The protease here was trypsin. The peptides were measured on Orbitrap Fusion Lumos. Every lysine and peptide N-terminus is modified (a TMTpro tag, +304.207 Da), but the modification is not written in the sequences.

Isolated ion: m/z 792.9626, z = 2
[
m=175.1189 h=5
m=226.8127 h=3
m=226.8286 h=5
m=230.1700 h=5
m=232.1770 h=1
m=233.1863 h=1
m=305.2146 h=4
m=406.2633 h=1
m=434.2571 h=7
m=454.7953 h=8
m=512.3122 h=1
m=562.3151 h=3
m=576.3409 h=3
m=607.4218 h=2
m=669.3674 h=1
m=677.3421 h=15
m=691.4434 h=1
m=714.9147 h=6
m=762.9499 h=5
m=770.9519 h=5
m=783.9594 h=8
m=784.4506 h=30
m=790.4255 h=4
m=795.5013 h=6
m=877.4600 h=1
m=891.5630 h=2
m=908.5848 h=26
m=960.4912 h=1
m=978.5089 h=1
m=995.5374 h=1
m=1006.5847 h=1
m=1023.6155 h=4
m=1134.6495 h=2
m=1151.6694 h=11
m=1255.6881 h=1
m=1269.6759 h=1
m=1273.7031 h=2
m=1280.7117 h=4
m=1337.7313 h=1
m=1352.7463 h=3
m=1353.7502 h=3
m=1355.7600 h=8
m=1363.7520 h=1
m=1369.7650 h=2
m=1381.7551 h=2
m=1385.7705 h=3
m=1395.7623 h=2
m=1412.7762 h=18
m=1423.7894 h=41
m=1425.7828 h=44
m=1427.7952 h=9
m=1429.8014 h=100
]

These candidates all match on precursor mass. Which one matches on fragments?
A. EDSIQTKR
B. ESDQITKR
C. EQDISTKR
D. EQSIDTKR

Option C.

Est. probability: 99%
Peaks accounted for: 175.1189 -> y1; 305.2146 -> tag ion; 406.2633 -> a1; 434.2571 -> b1; 454.7953 -> y5^2+; 512.3122 -> y6^2+; 562.3151 -> b2; 576.3409 -> y7^2+; 607.4218 -> y2; 677.3421 -> b3; 691.4434 -> y3-NH3; 783.9594 -> parent-H2O^2+; 784.4506 -> parent-NH3^2+; 790.4255 -> b4; 795.5013 -> y4; 877.4600 -> b5; 891.5630 -> y5-NH3; 908.5848 -> y5; 960.4912 -> b6-H2O; 978.5089 -> b6; 1006.5847 -> y6-NH3; 1023.6155 -> y6; 1134.6495 -> y7-NH3; 1151.6694 -> y7